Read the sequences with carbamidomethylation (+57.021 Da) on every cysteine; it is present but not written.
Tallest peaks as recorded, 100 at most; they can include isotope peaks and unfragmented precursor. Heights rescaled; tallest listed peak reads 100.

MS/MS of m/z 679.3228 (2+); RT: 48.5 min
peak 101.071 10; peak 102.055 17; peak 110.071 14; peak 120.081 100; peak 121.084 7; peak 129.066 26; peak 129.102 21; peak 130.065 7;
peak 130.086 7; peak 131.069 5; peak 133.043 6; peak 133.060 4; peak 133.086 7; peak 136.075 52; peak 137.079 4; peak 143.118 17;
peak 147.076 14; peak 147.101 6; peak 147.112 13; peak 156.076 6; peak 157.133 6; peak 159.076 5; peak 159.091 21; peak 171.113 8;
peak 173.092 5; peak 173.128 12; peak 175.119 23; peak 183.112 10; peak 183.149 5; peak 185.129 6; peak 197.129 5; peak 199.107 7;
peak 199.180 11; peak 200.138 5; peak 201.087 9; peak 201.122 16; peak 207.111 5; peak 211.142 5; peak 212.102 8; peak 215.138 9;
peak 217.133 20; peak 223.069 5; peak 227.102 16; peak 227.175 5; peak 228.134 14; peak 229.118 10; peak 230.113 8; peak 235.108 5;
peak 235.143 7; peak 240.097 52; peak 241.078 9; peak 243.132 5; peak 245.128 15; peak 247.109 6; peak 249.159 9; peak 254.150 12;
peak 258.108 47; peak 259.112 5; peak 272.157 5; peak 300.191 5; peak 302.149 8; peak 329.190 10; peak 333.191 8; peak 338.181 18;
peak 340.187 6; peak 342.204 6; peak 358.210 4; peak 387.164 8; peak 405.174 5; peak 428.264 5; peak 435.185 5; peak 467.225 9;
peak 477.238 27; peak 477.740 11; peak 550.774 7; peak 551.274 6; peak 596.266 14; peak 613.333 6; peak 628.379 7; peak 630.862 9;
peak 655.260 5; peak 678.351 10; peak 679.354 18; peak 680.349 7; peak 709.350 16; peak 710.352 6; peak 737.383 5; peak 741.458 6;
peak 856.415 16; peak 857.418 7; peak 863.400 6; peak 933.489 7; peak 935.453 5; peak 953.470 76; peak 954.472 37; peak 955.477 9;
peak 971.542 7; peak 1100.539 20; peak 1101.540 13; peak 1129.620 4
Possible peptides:
1) EQFPFLEEYR [99%]
Mods: none
Precursor mass error: -2.9 ppm
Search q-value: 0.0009
Precursor neutral mass: 1356.631 Da
Fragment annotation:
- imm(Q), 101.07
- a1, 102.06
- imm(F), 120.08
- imm(F) 13C, 121.08
- imm(Y), 136.08
- imm(Y) 13C, 137.08
- y1, 175.12
- internal LE-CO, 215.14
- internal FP-CO, 217.13
- a2, 230.11
- b2-H2O, 240.10
- b2-NH3, 241.08
- internal LE, 243.13
- internal FP, 245.13
- b2, 258.11
- b2 13C, 259.11
- y2, 338.18
- internal PFL, 358.21
- b3-H2O, 387.16
- b3, 405.17
- y3, 467.23
- y7^2, 477.24
- y7^2 13C, 477.74
- y8^2, 550.77
- y8^2 13C, 551.27
- y4, 596.27
- y5, 709.35
- y5 13C, 710.35
- y6, 856.42
- y6 13C, 857.42
- y7-H2O, 935.45
- y7, 953.47
- y7 13C, 954.47
- y7 13C2, 955.48
- y8, 1100.54
- y8 13C, 1101.54

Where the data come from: The sample material stems from Arabidopsis thaliana. Recorded for this sample: material: anthers; time: flower stage 12-15; genotype: wild type; extract: anti-FLAG immunoprecipitation. The proteins underwent trypsin digestion. Mass spectrometer: LTQ. Fragmentation method: HCD.